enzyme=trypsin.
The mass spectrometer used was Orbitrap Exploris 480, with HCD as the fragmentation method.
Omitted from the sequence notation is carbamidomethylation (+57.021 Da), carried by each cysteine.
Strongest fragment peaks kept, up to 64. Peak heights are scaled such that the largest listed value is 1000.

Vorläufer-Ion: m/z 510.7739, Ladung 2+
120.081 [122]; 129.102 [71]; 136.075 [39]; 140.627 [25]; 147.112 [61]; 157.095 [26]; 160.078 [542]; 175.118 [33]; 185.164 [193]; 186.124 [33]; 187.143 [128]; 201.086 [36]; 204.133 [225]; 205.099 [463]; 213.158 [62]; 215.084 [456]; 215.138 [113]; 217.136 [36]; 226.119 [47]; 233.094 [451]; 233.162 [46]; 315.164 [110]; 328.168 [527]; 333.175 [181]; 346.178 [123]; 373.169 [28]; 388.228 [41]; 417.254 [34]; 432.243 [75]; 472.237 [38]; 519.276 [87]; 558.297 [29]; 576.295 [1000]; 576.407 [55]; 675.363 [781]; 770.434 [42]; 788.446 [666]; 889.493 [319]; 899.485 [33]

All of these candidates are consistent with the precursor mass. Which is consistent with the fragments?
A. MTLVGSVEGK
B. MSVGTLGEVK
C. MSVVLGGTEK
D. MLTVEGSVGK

A, i.e. MTLVGSVEGK. Matched b and y fragment ions: 11 for A, 3 for B, 2 for C and 6 for D.

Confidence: 99%
Matched peaks: y1-H2O = 129.102; y1 = 147.112; VG internal = 157.095; LV-CO internal = 185.164; y2-H2O = 186.124; TL-CO internal = 187.143; y2 = 204.133; a2 = 205.099; LV internal = 213.158; b2-H2O = 215.084; TL internal = 215.138; b2 = 233.094; y3-H2O = 315.164; b3-H2O = 328.168; y3 = 333.175; b3 = 346.178; GSVE internal = 373.169; y4 = 432.243; y5 = 519.276; y6 = 576.295; y7 = 675.363; y8-H2O = 770.434; y8 = 788.446; y9 = 889.493